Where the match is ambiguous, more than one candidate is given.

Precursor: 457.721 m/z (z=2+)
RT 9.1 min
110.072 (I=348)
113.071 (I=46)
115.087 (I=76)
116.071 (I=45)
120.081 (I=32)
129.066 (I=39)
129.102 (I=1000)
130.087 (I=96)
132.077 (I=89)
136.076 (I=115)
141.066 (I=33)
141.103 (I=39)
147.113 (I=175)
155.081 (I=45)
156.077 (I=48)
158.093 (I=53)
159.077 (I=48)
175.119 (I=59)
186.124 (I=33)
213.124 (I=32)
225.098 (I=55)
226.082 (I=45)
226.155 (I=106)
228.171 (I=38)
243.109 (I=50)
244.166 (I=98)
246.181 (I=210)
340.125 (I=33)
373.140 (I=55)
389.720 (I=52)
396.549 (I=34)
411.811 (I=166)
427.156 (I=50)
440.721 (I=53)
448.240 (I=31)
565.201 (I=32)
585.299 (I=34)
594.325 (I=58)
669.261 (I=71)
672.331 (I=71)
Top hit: NQSHSDVK, probability 0.99
Chemical formula: C36H59N13O15
Theoretical neutral mass: 913.4254 Da
Specificity: one end was not made by the enzyme
Peak labels:
mz,ion
110.072,imm(H)
129.102,y1-H2O
130.087,y1-NH3
147.113,y1
225.098,b2-H2O
226.082,b2-NH3
228.171,y2-H2O
243.109,b2
246.181,y2
340.125,int HSD
427.156,int SHSD
448.240,y4
585.299,y5
669.261,b6
672.331,y6

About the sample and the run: The digesting enzyme was trypsin. Instrument: Q Exactive; fragmentation: HCD.